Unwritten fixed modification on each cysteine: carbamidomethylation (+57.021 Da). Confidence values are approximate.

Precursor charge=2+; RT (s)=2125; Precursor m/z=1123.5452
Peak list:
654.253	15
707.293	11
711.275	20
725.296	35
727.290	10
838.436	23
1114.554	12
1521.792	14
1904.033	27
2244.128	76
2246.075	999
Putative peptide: YSSACAAPADITSITAYLADGK 60%
Peaks accounted for: 711.275 [b7], 838.436 [y8], 2246.075 [prec]

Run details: The sample analysed here came from Phytophthora nicotianae. Recorded for this sample: material: zoospore flagella membrane fraction; time: zoospore stage; medium: V8 liquid medium, then 2% water agar for 7 days, zoospores released in water; extract: membrane-enriched (Mem-PER), SDS-PAGE gel band in-gel tryptic digest. Cleaved with trypsin. The instrument used was timsTOF Pro.